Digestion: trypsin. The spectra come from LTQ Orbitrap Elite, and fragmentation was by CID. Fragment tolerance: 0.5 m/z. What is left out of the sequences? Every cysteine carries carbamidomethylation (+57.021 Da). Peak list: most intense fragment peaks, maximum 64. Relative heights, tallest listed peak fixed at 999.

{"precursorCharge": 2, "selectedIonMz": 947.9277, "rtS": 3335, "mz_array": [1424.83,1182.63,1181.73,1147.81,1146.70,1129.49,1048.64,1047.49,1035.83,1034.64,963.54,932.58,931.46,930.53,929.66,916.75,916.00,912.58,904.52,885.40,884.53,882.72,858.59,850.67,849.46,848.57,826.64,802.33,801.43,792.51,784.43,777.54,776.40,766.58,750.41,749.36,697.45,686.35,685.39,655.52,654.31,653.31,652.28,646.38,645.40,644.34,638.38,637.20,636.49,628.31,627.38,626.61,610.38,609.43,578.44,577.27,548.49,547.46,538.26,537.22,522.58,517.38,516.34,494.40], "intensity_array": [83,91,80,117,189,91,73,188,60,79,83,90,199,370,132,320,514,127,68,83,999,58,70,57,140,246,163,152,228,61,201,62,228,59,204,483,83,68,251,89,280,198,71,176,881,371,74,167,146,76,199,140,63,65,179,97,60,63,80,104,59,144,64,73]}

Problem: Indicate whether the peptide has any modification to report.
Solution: Yes, it has oxidation on M16.

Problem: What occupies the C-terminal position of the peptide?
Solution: The residue is lysine (K).

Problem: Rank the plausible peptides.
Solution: AGDNINEFADVPDDKM[Oxidation]K
Conf.: 0.99

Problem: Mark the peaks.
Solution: 537.22 y4, 652.28 y5, 749.36 y6, 848.57 y7, 963.54 y8, 1034.64 y9, 1181.73 y10, 1424.83 y12, 826.64 y14^2+, 912.58 y16^2+, 1047.49 b10, 1146.70 b11, 697.45 b7-NH3, 1129.49 b11-NH3, 904.52 a9, 750.41 y6 isotope, 849.46 y7 isotope, 1035.83 y9 isotope, 1048.64 b10 isotope, 1147.81 b11 isotope